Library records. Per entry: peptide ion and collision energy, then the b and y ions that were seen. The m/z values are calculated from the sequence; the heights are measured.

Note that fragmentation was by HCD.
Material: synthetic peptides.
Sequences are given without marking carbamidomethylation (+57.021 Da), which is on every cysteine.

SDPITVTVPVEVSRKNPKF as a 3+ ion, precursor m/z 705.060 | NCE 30
(166.086, 14) y1,(203.066, 9) b2,(294.181, 15) y2,(300.119, 29) b3,(391.234, 11) y3,(413.203, 8) b4,(488.290, 1) y8++,(505.277, 4) y4,
(514.251, 6) b5,(552.812, 1) y9++,(613.319, 6) b6,(633.372, 2) y5,(650.872, 69) y11++,(700.406, 16) y12++,(750.930, 44) y13++,(800.464, 32) y14++,
(850.988, 100) y15++,(876.505, 3) y7,(907.530, 12) y16++,(910.499, 2) b17++,(956.057, 9) y17++,(975.573, 3) y8,(1104.616, 3) y9,(1203.684, 2) y10,
(1300.737, 31) y11,(1399.806, 2) y12,(1500.853, 1) y13

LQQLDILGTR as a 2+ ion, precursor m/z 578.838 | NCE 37
(175.119, 18) y1,(242.150, 56) b2,(276.167, 4) y2,(333.188, 34) y3,(370.208, 15) b3,(446.272, 37) y4,(483.293, 2) b4,(559.356, 75) y5,
(674.383, 60) y6,(787.467, 57) y7,(915.526, 100) y8,(1043.584, 3) y9

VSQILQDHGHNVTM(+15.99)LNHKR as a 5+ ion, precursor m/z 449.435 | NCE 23
(175.119, 6) y1,(187.108, 19) b2,(315.166, 2) b3,(428.250, 3) b4,(441.563, 3) y11+++,(443.562, 2) b12+++,(458.245, 12) y7++,(487.249, 13) y12+++,
(507.779, 5) y8++,(525.592, 14) y13+++,(526.256, 8) b14+++,(558.283, 1) b10++,(564.801, 7) y9++,(568.278, 25) y14+++,(605.973, 85) y15+++,(615.305, 1) b11++,
(633.330, 2) y10++,(643.667, 100) y16+++,(661.841, 4) y11++,(730.370, 6) y12++,(787.884, 4) y13++,(814.435, 1) y6,(851.913, 3) y14++,(908.455, 1) y15++,
(915.483, 1) y7

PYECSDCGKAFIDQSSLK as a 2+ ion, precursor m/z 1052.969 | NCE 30
(147.113, 26) y1,(260.197, 16) y2,(261.123, 48) b2,(347.229, 36) y3,(390.166, 55) b3,(434.261, 34) y4,(550.197, 34) b4,(562.320, 56) y5,
(637.229, 10) b5,(677.346, 100) y6,(752.256, 52) b6,(790.430, 37) y7,(858.390, 28) y15++,(922.911, 48) y16++,(937.499, 56) y8,(1004.443, 30) y17++,
(1008.536, 56) y9,(1097.403, 34) b9,(1168.440, 27) b10,(1193.652, 27) y11,(1353.683, 28) y12,(1428.592, 12) b12,(1468.710, 11) y13,(1543.619, 14) b13

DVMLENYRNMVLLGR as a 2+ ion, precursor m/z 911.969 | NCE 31
(175.119, 22) y1,(215.103, 15) b2,(232.140, 14) y2,(345.224, 8) y3,(346.143, 21) b3,(458.309, 9) y4,(459.227, 8) b4,(479.784, 2) y8++,
(557.377, 5) y5,(561.316, 4) y9++,(568.264, 4) b9++,(588.270, 4) b5,(618.338, 33) y10++,(633.784, 5) b10++,(682.859, 2) y11++,(688.417, 5) y6,
(702.313, 2) b6,(739.401, 4) y12++,(796.402, 2) b13++,(802.460, 11) y7,(804.921, 5) y13++,(854.455, 100) y14++,(865.376, 2) b7,(1021.477, 3) b8,
(1135.520, 5) b9,(1266.561, 4) b10,(1365.629, 8) b11,(1478.713, 8) b12,(1591.797, 5) b13,(1648.819, 9) b14

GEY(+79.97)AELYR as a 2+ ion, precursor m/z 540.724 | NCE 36
(175.119, 62) y1,(187.071, 42) b2,(338.182, 58) y2,(430.101, 34) b3,(451.266, 74) y3,(501.138, 5) b4,(580.309, 61) y4,(651.346, 100) y5,
(894.376, 88) y6

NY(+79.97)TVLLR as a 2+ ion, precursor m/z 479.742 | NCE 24
(175.119, 22) y1,(288.203, 31) y2,(358.080, 61) b2,(401.287, 50) y3,(459.128, 13) b3,(500.355, 30) y4,(558.196, 9) b4,(601.403, 100) y5,
(671.280, 5) b5,(784.364, 2) b6,(844.433, 34) y6

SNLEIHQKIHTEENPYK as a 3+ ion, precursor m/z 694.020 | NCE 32
(147.113, 23) y1,(202.082, 100) b2,(310.176, 10) y2,(315.166, 30) b3,(407.229, 35) y3,(444.209, 26) b4,(475.756, 2) b8++,(509.235, 18) y8++,
(521.272, 11) y4,(532.298, 2) b9++,(557.293, 6) b5,(565.777, 3) y9++,(600.828, 10) b10++,(629.825, 5) y10++,(650.314, 8) y5,(693.854, 16) y11++,
(694.352, 93) b6,(715.873, 3) b12++,(762.384, 55) y12++,(779.357, 10) y6,(780.394, 11) b13++,(818.926, 29) y13++,(822.410, 7) b7,(837.416, 52) b14++,
(880.405, 34) y7,(883.447, 35) y14++,(885.942, 5) b15++,(939.989, 20) y15++,(950.505, 5) b8,(967.474, 3) b16++,(997.010, 1) y16++,(1017.464, 26) y8,
(1063.589, 3) b9,(1130.548, 10) y9,(1258.643, 9) y10,(1386.701, 4) y11

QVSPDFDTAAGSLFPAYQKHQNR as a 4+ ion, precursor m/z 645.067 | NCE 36
(175.119, 8) y1,(228.134, 12) b2,(289.162, 7) y2,(315.166, 7) b3,(381.200, 4) y9+++,(417.220, 15) y3,(487.252, 16) y7++,(522.770, 9) y8++,
(527.246, 12) b5,(554.279, 43) y4,(563.294, 5) y15+++,(571.297, 100) y9++,(644.831, 42) y10++,(674.314, 10) b6,(682.374, 23) y5,(701.373, 5) y11++,
(744.889, 6) y12++,(773.400, 18) y13++,(789.341, 11) b7,(808.918, 11) y14++,(810.433, 21) y6,(844.437, 2) y15++,(890.389, 6) b8,(894.961, 2) y16++,
(961.426, 3) b9,(973.496, 19) y7,(1044.533, 14) y8,(1141.586, 82) y9,(1288.655, 12) y10